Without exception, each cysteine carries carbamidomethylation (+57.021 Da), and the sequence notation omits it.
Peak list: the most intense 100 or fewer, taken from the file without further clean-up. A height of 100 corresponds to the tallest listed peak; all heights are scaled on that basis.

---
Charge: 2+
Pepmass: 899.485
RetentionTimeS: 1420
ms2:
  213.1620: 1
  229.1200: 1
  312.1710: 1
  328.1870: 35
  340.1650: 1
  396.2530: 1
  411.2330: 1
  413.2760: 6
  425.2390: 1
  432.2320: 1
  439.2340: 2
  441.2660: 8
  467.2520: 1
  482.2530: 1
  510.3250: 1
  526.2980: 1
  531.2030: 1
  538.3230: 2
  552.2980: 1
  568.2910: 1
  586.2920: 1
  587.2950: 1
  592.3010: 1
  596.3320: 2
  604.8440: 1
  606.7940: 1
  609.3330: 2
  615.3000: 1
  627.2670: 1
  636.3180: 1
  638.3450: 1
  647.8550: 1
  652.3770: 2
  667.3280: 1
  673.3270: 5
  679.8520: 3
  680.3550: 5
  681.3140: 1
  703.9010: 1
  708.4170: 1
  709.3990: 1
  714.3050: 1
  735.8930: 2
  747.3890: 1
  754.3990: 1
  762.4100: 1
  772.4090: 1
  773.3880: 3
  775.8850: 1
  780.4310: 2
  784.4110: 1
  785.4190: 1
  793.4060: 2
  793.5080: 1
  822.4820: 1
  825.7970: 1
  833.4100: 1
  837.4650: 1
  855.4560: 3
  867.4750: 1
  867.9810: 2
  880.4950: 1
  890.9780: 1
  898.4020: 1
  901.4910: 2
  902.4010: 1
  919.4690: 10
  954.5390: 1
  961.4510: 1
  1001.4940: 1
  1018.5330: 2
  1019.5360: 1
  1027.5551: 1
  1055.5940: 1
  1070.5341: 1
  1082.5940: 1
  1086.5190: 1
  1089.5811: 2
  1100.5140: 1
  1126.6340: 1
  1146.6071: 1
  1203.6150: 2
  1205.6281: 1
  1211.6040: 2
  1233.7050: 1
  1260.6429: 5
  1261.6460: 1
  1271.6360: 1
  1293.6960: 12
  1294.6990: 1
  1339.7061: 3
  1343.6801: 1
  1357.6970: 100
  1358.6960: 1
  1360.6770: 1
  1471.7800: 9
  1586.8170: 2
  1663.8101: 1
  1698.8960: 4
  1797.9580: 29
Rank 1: VIDLPGGGAVFVM[Oxidation]EHLK (prob. 0.99)
Modifications: oxidation on M13 | Formula: C82H132N20O23S | Explained intensity: 78% | Cleavages seen: 13 of 16 | Order not fixed by the main ion series: E14-K17
Matched peaks: y13+ at 1357.6970, b3+ at 328.1870, precursor+ at 1797.9580, y13-CH4SO+ at 1293.6960, y7+ at 919.4690, b4+ at 441.2660, a4+ at 413.2760, y12+ at 1260.6429, y5+ at 673.3270, y16+ at 1698.8960, y13-H2O+ at 1339.7061, y11+ at 1203.6150, y15++ at 793.4060, b9+ at 780.4310, y8+ at 1018.5330, y5-CH4SO+ at 609.3330, b5+ at 538.3230, y14++ at 735.8930, y9+ at 1089.5811, b7+ at 652.3770, internal PGGGAV at 439.2340, b8+ at 709.3990, y4+ at 526.2980, y6+ at 772.4090, y15-H2O++ at 784.4110, y13+ M+1 at 1358.6960, y8-NH3+ at 1001.4940, y8+ M+1 at 1019.5360, y10+ at 1146.6071, precursor-NH3++ at 890.9780, b9-H2O+ at 762.4100, y10-CH4SO+ at 1082.5940, y12+ M+1 at 1261.6460, y8-CH4SO+ at 954.5390, y6-H2O+ at 754.3990, y13-CH4SO+ M+1 at 1294.6990, internal ID at 229.1200, b2+ at 213.1620

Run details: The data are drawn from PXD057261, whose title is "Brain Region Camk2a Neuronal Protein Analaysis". Source organism: Mus musculus. Recorded for this sample: extract: BONCAT-labelled protein enrichment (DBCO beads). Protease: trypsin. Which instrument? timsTOF Pro.